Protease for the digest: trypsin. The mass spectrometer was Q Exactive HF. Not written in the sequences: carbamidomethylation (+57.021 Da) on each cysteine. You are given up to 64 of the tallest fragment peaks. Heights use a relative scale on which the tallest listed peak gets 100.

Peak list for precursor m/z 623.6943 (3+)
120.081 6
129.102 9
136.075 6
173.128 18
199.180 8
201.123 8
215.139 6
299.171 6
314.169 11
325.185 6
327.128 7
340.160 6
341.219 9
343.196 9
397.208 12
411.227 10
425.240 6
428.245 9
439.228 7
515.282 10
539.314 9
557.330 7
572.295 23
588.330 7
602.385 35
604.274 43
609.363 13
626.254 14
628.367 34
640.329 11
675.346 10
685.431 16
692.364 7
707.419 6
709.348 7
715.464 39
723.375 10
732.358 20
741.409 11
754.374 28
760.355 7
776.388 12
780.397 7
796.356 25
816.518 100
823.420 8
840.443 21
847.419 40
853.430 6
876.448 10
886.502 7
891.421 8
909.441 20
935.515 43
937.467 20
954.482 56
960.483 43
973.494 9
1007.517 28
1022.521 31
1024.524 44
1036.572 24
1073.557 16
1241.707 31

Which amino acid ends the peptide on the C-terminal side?
K, lysine.

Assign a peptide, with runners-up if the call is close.
1) SIGKELPDNVTLTQIIK	99%

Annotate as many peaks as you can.
602.385 y5, 715.464 y6, 816.518 y7, 1241.707 y11, 201.123 b2, 515.282 b5, 628.367 b6, 840.443 b8, 954.482 b9, 129.102 y1-H2O, 823.420 b8-NH3, 937.467 b9-NH3, 173.128 a2, 325.185 int. LTQ-H2O, 327.128 int. PDN, 343.196 int. LTQ, 640.329 int. PDNVTL